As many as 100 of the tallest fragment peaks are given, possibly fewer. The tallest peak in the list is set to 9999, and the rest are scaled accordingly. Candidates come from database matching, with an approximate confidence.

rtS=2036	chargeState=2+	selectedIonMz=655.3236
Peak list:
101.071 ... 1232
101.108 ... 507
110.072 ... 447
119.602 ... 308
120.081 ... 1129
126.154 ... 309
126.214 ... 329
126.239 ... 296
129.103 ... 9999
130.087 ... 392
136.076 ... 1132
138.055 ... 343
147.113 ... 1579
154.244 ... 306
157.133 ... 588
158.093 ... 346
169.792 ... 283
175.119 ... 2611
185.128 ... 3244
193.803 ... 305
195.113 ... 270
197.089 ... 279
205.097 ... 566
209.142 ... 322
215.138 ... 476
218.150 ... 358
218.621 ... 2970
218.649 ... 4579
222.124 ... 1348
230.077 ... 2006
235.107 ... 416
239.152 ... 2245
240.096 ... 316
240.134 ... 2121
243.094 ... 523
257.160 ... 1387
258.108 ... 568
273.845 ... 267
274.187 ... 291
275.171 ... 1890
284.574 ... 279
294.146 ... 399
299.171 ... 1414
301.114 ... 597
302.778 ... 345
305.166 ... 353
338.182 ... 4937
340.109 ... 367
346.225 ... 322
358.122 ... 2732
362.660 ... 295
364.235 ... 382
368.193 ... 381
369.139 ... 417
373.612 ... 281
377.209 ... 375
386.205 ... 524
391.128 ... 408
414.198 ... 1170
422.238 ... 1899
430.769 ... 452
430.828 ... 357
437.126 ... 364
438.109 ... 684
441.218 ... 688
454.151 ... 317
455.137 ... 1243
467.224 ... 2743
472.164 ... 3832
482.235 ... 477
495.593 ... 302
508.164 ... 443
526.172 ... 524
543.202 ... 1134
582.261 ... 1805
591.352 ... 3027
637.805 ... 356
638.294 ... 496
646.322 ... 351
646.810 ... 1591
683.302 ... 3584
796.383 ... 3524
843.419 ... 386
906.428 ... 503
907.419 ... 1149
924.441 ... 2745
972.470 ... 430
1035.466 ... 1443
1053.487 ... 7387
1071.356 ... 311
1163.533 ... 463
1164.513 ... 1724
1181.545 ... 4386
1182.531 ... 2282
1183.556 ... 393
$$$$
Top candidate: KQEQLTDEYR (prob. 99%)
Modifications: none; Calculated mass: 1308.6310 Da; Error: +1.3 ppm; Bonds covered: 8 of 9; Protein match: Glutathione S transferase T1 (GstT1, Q7K0B6); Protein positions: 39-48; Species: Drosophila melanogaster; Precursor neutral mass: 1308.633 Da; Stretches of unproven order: T6-D7
What each peak is:
101.071 → Imm-Q
101.108 → a(1)
136.076 → Imm-Y
158.093 → y(1)-NH3
175.119 → y(1)
215.138 → internal LT
239.152 → b(2)-H2O
240.096 → internal QE-H2O
240.134 → b(2)-NH3
257.160 → b(2)
258.108 → internal QE
338.182 → y(2)
368.193 → b(3)-H2O
386.205 → b(3)
467.224 → y(3)
646.322 → precursor-H2O(2+)
646.810 → precursor-NH3(2+)
683.302 → y(5)
796.383 → y(6)
843.419 → b(7)
906.428 → y(7)-H2O
907.419 → y(7)-NH3
924.441 → y(7)
972.470 → b(8)
1035.466 → y(8)-H2O
1053.487 → y(8)
1163.533 → y(9)-H2O
1164.513 → y(9)-NH3
1181.545 → y(9)

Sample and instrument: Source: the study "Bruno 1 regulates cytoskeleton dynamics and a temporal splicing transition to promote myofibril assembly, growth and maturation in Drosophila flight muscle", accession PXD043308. The sample was obtained from Drosophila melanogaster. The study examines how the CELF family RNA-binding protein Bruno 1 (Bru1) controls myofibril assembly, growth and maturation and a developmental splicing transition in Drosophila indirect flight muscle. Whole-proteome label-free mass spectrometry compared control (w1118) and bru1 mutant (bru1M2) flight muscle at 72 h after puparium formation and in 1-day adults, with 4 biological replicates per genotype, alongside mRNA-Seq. Cleaved with trypsin. Tandem mass spectra were obtained on Q Exactive HF by means of HCD fragmentation.